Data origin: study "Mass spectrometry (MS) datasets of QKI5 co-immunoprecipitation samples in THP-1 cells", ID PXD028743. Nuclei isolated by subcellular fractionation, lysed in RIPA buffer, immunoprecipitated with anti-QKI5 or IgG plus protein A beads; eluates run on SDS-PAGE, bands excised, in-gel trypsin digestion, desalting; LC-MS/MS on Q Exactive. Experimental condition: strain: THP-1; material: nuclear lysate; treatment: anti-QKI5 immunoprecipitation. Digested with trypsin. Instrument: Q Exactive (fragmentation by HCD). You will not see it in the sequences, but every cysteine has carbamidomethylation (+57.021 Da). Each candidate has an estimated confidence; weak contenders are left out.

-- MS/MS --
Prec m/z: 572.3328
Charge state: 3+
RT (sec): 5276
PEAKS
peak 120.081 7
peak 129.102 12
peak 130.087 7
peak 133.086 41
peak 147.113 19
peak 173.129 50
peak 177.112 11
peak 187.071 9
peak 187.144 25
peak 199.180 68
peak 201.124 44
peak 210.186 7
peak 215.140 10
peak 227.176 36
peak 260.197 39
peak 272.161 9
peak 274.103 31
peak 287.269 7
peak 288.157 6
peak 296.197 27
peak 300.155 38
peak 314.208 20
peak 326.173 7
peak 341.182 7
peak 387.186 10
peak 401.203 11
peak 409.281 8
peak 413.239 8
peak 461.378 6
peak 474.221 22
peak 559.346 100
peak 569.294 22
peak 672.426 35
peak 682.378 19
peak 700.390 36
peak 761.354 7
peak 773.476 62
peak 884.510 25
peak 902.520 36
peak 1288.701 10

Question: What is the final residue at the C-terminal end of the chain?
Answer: Lysine, i.e. K.

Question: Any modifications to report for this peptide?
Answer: None.

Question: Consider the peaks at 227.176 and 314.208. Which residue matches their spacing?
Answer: That is a gap of 87.032, so it matches serine (S) (residue mass 87.032).

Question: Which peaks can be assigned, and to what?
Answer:
129.102,y1-H2O+
130.087,y1-NH3+
147.113,y1+
173.129,int(LS-CO)
187.071,int(AD)
187.144,y3++
199.180,a2+
201.124,int(LS)
215.140,int(TI)
227.176,b2+
260.197,y2+
272.161,int(ISA)
274.103,int(SAD)
288.157,int(SIS)
296.197,b3-H2O+
300.155,int(ADI)
314.208,b3+
387.186,int(ISAD)
401.203,int(ETIG)
409.281,b4-H2O+
413.239,int(IGEI)
559.346,y5+
672.426,y6+
682.378,b7-H2O+
700.390,b7+
773.476,y7+
884.510,y8-H2O+
902.520,y8+
1288.701,y12+

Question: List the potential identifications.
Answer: ILSISADIETIGEILK [0.99]